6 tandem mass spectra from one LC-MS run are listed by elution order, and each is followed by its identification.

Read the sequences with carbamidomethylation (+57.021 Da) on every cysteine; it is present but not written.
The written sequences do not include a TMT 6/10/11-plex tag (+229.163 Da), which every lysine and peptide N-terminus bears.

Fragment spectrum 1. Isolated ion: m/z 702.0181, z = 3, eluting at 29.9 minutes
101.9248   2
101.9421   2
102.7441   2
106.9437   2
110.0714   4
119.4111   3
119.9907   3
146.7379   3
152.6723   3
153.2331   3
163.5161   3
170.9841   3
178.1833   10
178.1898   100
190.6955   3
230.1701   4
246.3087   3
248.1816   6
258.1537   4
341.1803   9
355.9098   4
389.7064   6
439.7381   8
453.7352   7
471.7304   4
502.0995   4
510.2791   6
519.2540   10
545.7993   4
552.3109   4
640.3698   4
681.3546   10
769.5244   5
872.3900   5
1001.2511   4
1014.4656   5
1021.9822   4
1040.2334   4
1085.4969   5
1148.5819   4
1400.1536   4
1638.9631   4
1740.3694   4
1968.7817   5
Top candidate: QGHEPQLAAAHTDGASER
Estimated confidence: probable
Elemental formula: C84[13C]4H139N28[15N]O31 | Backbone bonds with an ion: 8 of 17 | From protein: V-type proton ATPase 116 kDa subunit a 3 (TCIRG1, Q13488) | Protein positions: 134-151 | Observed mass: 2103.032 Da
Interpreted peaks:
110.0714 → Imm-H
230.1701 → tag ion
341.1803 → b4²⁺
389.7064 → b5²⁺
453.7352 → b6²⁺
510.2791 → b7²⁺
519.2540 → y5
545.7993 → b8²⁺
552.3109 → b3
681.3546 → b4
872.3900 → y8
1014.4656 → y10
1085.4969 → y11

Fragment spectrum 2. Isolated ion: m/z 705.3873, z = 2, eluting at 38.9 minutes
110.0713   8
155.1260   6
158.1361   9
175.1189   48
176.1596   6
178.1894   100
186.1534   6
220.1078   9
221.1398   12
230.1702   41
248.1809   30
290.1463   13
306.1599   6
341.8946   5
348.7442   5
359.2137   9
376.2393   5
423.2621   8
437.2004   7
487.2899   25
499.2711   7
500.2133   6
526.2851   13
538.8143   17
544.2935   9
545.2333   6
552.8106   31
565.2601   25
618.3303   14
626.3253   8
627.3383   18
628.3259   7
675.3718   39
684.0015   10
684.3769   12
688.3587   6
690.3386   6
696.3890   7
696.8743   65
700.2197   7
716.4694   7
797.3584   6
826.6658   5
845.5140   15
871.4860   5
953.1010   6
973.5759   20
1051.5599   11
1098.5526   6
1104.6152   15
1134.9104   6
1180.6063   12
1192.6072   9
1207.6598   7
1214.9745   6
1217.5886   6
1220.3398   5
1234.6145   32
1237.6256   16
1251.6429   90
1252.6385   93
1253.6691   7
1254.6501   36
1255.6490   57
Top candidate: EKEQMMR
Estimated confidence: secure
Elemental formula: C53[13C]8H106N14[15N]2O17S2 | Backbone bonds with an ion: 6 of 6 | From protein: Ezrin (EZR, P15311) | Protein positions: 336-342 | Observed mass: 1408.760 Da
Interpreted peaks:
175.1189 → y1
230.1702 → tag ion
306.1599 → y2
359.2137 → b1
437.2004 → y3
487.2899 → b4²⁺
526.2851 → y6²⁺
544.2935 → b5-NH3²⁺
552.8106 → b5²⁺
565.2601 → y4
618.3303 → b6²⁺
696.8743 → prec-NH3²⁺
716.4694 → b2
845.5140 → b3
973.5759 → b4
1051.5599 → y6
1104.6152 → b5

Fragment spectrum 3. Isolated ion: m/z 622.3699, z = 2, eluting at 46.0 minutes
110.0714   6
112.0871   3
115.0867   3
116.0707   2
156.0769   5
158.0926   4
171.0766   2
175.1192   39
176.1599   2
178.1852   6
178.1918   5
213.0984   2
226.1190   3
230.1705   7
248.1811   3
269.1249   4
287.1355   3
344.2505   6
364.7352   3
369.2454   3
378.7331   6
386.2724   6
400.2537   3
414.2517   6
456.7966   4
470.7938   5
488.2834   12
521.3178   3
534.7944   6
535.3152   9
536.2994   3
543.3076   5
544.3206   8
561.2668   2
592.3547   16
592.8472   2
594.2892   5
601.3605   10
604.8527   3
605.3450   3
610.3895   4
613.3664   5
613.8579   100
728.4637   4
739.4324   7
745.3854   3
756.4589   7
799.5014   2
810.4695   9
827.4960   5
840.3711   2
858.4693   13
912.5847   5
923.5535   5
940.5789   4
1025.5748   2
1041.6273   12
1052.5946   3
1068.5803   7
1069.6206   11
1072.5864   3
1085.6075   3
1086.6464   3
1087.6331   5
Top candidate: RLQEALER
Estimated confidence: secure
Elemental formula: C50[13C]4H95N16[15N]O16 | Backbone bonds with an ion: 6 of 7 | From protein: Caldesmon (CALD1, Q05682) | Protein positions: 110-117 | Observed mass: 1242.725 Da
Interpreted peaks:
112.0871 → Imm-R-NH3
158.0926 → y1-NH3
175.1192 → y1
230.1705 → tag ion
287.1355 → y2-NH3
378.7331 → b4²⁺
386.2724 → b1
414.2517 → b5²⁺
470.7938 → b6²⁺
488.2834 → y4
535.3152 → b7²⁺
610.3895 → b3-NH3
613.3664 → prec-H2O²⁺
613.8579 → prec-NH3²⁺
728.4637 → a4
739.4324 → b4-NH3
745.3854 → y6
756.4589 → b4
799.5014 → a5
810.4695 → b5-NH3
827.4960 → b5
858.4693 → y7
912.5847 → a6
923.5535 → b6-NH3
940.5789 → b6
1041.6273 → a7
1052.5946 → b7-NH3
1069.6206 → b7

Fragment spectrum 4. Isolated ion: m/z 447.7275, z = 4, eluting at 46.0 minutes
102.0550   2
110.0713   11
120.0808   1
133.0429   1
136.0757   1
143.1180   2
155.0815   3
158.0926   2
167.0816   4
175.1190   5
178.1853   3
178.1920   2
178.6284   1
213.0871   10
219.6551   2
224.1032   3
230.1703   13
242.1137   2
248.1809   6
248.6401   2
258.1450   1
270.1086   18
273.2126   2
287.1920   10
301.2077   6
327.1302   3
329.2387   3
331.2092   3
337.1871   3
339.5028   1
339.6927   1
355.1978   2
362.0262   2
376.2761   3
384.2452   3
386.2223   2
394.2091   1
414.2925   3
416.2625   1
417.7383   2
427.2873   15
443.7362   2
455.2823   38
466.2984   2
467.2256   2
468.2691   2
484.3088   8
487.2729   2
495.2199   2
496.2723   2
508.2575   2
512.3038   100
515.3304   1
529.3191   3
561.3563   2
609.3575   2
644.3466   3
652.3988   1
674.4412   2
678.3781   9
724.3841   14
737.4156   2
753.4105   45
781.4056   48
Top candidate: AIDDEEDRFHGVR
Estimated confidence: probable
Elemental formula: C73[13C]4H119N22[15N]O26 | Backbone bonds with an ion: 10 of 12 | From protein: Caspase recruitment domain-containing protein 8 (CARD8, Q9Y2G2) | Protein positions: 346-358 | Observed mass: 1786.881 Da
Interpreted peaks:
102.0550 → Imm-E
110.0713 → Imm-H
120.0808 → Imm-F
158.0926 → y1-NH3
175.1190 → y1
230.1703 → tag ion
273.2126 → a1
301.2077 → b1
331.2092 → y3
386.2223 → y6²⁺
414.2925 → b2
443.7362 → y7²⁺
468.2691 → y4
508.2575 → y8²⁺
529.3191 → b3
644.3466 → b4

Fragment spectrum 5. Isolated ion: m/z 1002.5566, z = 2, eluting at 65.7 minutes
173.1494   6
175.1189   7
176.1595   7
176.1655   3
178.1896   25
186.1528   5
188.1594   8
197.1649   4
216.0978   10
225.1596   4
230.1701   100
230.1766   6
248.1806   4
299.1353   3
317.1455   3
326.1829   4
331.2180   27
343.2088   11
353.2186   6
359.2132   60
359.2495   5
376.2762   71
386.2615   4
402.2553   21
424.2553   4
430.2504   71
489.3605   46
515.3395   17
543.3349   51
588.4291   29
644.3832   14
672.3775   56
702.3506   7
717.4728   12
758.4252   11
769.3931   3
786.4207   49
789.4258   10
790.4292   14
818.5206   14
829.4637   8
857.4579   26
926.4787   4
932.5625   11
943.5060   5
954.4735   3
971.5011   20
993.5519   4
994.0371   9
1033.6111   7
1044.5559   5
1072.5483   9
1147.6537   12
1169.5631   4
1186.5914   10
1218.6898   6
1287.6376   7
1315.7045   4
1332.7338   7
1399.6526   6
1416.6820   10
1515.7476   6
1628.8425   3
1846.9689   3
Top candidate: EALENANTNTEVLK
Estimated confidence: secure
Elemental formula: C80[13C]8H148N20[15N]2O30 | Backbone bonds with an ion: 13 of 13 | From protein: Charged multivesicular body protein 4b (CHMP4B, Q9H444) | Protein positions: 94-107 | Observed mass: 2003.099 Da
Interpreted peaks:
216.0978 → NT internal
230.1701 → tag ion
299.1353 → TNT-H2O internal
317.1455 → TNT internal
331.2180 → a1
359.2132 → b1
359.2495 → y1-NH3
376.2762 → y1
402.2553 → a2
430.2504 → b2
489.3605 → y2
515.3395 → a3
543.3349 → b3
588.4291 → y3
644.3832 → a4
672.3775 → b4
717.4728 → y4
758.4252 → a5
769.3931 → b5-NH3
786.4207 → b5
818.5206 → y5
829.4637 → a6
857.4579 → b6
932.5625 → y6
943.5060 → a7
954.4735 → b7-NH3
971.5011 → b7
993.5519 → prec-H2O²⁺
994.0371 → prec-NH3²⁺
1033.6111 → y7
1044.5559 → a8
1072.5483 → b8
1147.6537 → y8
1169.5631 → b9-NH3
1186.5914 → b9
1218.6898 → y9
1287.6376 → b10
1315.7045 → y10-NH3
1332.7338 → y10
1399.6526 → b11-NH3
1416.6820 → b11
1515.7476 → b12
1628.8425 → b13

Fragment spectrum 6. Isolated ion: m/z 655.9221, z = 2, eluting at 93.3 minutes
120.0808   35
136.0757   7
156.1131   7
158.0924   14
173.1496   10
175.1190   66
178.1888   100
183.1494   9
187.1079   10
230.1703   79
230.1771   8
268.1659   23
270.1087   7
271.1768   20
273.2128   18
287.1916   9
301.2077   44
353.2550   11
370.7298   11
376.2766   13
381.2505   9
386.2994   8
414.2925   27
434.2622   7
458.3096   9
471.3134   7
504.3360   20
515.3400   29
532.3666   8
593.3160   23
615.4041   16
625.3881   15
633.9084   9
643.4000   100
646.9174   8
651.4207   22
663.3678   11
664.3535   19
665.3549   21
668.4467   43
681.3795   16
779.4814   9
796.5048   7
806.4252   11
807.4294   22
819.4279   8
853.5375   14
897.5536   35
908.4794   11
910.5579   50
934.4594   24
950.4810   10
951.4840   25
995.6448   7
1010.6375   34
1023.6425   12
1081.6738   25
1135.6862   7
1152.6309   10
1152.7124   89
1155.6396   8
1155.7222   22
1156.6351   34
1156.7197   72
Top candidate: ALTQPLGLLR
Estimated confidence: secure
Elemental formula: C57[13C]4H108N15[15N]O15 | Backbone bonds with an ion: 8 of 9 | From protein: Myeloid-associated differentiation marker (MYADM, Q96S97) | Protein positions: 31-40 | Observed mass: 1309.830 Da
Interpreted peaks:
158.0924 → y1-NH3
175.1190 → y1
230.1703 → tag ion
268.1659 → PLG internal
271.1768 → y2-NH3
273.2128 → a1
301.2077 → b1
381.2505 → PLGL internal
386.2994 → a2
414.2925 → b2
458.3096 → y4
515.3400 → b3
615.4041 → a4
625.3881 → b4-H2O
643.4000 → b4
646.9174 → prec-H2O²⁺
651.4207 → y6-NH3
668.4467 → y6
779.4814 → y7-NH3
796.5048 → y7
853.5375 → b6
897.5536 → y8
910.5579 → b7
995.6448 → a8
1010.6375 → y9
1023.6425 → b8

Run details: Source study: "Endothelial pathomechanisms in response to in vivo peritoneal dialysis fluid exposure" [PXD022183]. Biological source: Homo sapiens. Micro-dissected arteriolar rings lysed in urea/thiourea/CHAPS buffer, FASP tryptic digestion, TMT 10-plex labelling, pooled, high-pH reverse-phase offline fractionation, low-pH nano-LC-MS/MS with data-dependent top-15 HCD on Orbitrap. The peptides come from proteins digested with trypsin. Precursors were fragmented using HCD; instrument: Q Exactive.